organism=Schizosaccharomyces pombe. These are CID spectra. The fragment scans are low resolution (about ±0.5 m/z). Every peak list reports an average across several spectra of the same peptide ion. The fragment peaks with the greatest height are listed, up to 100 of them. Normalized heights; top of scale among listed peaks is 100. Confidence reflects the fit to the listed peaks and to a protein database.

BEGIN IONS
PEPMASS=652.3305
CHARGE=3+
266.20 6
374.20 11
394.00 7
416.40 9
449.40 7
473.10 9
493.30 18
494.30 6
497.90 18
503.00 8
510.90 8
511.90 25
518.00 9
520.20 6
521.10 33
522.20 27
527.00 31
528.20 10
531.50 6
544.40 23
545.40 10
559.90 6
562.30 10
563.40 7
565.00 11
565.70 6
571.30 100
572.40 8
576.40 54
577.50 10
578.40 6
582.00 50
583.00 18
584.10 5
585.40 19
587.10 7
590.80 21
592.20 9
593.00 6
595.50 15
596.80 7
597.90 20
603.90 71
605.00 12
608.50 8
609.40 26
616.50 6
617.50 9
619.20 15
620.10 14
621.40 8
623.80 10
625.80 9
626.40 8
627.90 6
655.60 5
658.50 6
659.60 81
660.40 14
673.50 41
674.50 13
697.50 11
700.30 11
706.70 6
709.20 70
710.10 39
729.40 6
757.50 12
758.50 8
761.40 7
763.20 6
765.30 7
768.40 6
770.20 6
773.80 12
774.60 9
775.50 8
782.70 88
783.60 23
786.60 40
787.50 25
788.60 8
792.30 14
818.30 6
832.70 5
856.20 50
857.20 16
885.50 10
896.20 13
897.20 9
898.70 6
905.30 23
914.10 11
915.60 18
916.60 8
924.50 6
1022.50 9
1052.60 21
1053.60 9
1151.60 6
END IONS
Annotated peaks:
m/z 416.40: y3
m/z 544.40: y4
m/z 673.50: y5
m/z 786.60: y6
m/z 915.60: y7
m/z 1052.60: y8
m/z 527.00: y8^2+
m/z 590.80: y9^2+
m/z 659.60: y10^2+
m/z 709.20: y11^2+
m/z 782.70: y12^2+
m/z 856.20: y13^2+
m/z 571.30: y13^3+
m/z 521.10: b8^2+
m/z 585.40: b9^2+
m/z 603.90: b14^3+
m/z 374.20: b3-H2O
m/z 511.90: b8-H2O^2+
m/z 1151.60: b9-H2O
m/z 576.40: b9-H2O^2+
m/z 697.50: b11-H2O^2+
m/z 545.40: y4 M+1
m/z 674.50: y5 M+1
m/z 787.50: y6 M+1
m/z 916.60: y7 M+1
m/z 1053.60: y8 M+1
Possible peptides:
* EDFFVHQHEIEQLRK [high, 99%]
Modified residues: none; Molecular formula: C88H131N25O26; Calculated monoisotopic mass: 1953.9697 Da; Cleavages seen: 12 of 14; From protein: Putative ATPase inhibitor, mitochondrial (inh1, O74523); Residues: 49-63; Protein's organism: Schizosaccharomyces pombe